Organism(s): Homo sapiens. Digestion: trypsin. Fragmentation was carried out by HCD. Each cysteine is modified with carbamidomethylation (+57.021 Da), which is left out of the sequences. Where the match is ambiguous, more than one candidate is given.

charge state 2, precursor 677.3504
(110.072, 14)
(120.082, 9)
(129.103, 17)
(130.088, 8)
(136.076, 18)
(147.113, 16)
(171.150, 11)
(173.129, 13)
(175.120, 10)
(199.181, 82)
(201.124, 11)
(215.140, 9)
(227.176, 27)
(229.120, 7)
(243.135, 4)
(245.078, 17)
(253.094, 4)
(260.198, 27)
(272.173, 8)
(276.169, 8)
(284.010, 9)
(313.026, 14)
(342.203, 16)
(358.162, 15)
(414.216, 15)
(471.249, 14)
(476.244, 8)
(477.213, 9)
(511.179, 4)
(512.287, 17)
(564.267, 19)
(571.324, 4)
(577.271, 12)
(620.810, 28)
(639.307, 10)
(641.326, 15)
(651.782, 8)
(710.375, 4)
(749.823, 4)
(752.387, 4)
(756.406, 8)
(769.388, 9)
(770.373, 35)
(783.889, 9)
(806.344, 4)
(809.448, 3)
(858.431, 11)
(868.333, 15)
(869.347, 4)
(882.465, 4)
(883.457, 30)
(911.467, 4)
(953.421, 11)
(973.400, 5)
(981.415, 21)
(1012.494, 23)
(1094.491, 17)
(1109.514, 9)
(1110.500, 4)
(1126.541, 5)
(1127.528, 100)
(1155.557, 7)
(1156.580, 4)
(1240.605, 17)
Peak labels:
y1+: 147.11
y2+: 260.20
y4+: 512.29
y5+: 641.33
y6+: 770.37
y7+: 883.46
y8+: 1012.49
y9+: 1127.53
y9++: 564.27
y10+: 1240.61
y10++: 620.81
b2+: 227.18
b3+: 342.20
b4+: 471.25
b9+: 1094.49
y1-H2O+: 129.10
y1-NH3+: 130.09
y9-H2O+: 1109.51
y9-NH3+: 1110.50
a2+: 199.18
internal-LD-CO: 201.12
internal-EI-CO: 215.14
internal-LD: 229.12
internal-EI: 243.14
internal-DE: 245.08
internal-HN[Deamidated]: 253.09
internal-LDE: 358.16
internal-EEHN[Deamidated]: 511.18
immonium H: 110.07
ID: ILDEIEEHN[Deamidated]IK (prob. 99%)
Formula: C59H96N14O22; Mass error: +2.9 ppm; Explained intensity: 67%; Backbone bonds with an ion: 9 of 10; Source protein: Septin-2 (SEPTIN2, Q15019); Location: 199-209; Species: Homo sapiens; Measured neutral mass: 1352.686 Da